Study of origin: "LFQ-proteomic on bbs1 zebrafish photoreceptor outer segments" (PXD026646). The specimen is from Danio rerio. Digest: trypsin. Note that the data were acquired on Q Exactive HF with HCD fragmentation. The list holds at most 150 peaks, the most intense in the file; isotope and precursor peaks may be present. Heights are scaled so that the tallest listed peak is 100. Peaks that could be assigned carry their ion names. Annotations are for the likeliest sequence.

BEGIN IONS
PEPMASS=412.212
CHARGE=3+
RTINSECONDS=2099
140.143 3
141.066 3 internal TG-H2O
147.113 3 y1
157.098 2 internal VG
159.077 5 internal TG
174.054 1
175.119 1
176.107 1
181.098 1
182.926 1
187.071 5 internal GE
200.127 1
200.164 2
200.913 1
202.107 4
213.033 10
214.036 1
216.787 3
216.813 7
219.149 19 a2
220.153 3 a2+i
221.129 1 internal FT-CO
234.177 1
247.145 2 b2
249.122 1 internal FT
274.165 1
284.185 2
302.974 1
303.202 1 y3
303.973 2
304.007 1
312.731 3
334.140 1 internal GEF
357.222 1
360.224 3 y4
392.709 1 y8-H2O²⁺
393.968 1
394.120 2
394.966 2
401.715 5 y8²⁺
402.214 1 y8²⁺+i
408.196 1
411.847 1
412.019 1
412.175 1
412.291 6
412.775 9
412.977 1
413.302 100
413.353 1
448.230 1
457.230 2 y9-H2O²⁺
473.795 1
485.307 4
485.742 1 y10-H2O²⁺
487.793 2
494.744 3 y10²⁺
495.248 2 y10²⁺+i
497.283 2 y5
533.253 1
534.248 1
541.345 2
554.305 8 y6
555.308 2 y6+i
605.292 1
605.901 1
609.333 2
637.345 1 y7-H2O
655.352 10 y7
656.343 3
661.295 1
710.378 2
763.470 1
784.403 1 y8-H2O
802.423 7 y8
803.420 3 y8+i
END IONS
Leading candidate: FVGEFTGHGGVK - high, 99%
Matched intensity: 33%; Bond coverage: 8 of 11; Protein: NADH dehydrogenase [ubiquinone] 1 alpha subcomplex subunit 12 (ndufa12, Q498W6); Organism: Danio rerio; Measured neutral mass: 1233.614 Da; Order taken from the database: F1-V2, G3-E4, G10-V11